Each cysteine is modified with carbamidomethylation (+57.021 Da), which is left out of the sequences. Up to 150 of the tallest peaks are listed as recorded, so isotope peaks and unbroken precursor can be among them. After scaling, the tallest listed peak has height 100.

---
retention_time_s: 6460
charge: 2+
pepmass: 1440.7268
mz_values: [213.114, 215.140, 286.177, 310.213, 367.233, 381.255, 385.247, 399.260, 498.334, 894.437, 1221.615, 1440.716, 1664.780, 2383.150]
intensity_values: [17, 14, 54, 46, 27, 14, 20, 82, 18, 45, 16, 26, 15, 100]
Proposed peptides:
1. LTLAVPEYSELNSIEDLVGKGGEFDGK	0.60
Precursor neutral mass: 2879.439 Da
Assigned peaks:
  894.437 y9
  1221.615 y12
  1664.780 y16
  2383.150 y22
  215.140 b2
  399.260 b4
  498.334 b5
  310.213 b3-H2O
  381.255 b4-H2O
  286.177 int TLA
  385.247 int TLAV

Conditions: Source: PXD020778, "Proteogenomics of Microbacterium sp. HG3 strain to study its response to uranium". The sample was sourced from Microbacterium sp. The sample: strain: HG3. The proteins were cleaved with trypsin. Which instrument? Q Exactive HF.